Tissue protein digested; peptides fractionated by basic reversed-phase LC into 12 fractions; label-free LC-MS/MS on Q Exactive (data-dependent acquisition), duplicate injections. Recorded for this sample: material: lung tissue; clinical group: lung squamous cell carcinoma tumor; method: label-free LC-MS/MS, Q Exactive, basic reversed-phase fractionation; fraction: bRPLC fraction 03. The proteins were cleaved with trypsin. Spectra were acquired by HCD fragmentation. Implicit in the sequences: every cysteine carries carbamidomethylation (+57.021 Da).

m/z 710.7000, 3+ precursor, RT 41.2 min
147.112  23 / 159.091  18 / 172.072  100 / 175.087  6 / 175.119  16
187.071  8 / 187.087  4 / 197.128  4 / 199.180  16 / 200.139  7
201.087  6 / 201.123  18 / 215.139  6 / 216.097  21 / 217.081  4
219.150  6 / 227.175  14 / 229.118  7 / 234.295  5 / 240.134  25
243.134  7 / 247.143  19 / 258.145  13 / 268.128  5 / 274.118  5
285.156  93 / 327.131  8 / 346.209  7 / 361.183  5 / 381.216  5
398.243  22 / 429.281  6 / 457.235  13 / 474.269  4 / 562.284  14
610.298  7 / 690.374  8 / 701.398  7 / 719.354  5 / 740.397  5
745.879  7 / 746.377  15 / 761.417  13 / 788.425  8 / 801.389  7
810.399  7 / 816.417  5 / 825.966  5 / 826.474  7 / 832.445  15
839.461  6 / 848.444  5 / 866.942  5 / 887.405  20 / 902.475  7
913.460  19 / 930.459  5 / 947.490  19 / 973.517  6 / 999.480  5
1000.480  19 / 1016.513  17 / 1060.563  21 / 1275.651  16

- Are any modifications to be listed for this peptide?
  Yes. To be listed: carbamylation on the N-terminus.

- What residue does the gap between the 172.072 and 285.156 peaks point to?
  Here the gap is 113.084, a match for leucine or isoleucine (L/I) with its residue mass of 113.084.

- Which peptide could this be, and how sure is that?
  [Carbamyl]-QLLLESQSQLDAAKSEAQK 90%

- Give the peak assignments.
  b1+	172.07
b2+	285.16
y1+	147.11
b3+	398.24
y10+	1060.56
SQ internal	216.10
y9+	947.49
LD-CO internal	201.12
y12+	1275.65
LL-CO internal	199.18
y8+	832.45
LL internal	227.18
y5+	562.28
y7+	761.42
y4-H2O+	457.24
y2-NH3+	258.15
y6+	690.37
DA internal	187.07
y3+	346.21
y14++	745.88
LE internal	243.13
AK internal	200.14
y15-H2O++	801.39
y15++	810.40
LD internal	229.12
EA internal	201.09
LE-CO internal	215.14
b2-NH3+	268.13
y7++	381.22
y16++	866.94
y9-NH3+	930.46
ES internal	217.08

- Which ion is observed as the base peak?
  m/z 172.072 is b1+: the first residue (Q), charge 1+.

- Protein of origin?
  Ribosome-binding protein 1 (RRBP1, Q9P2E9), residues 1228 to 1246.

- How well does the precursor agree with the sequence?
  Using the theoretical m/z of 710.7061, one obtains an error of -8.6 ppm.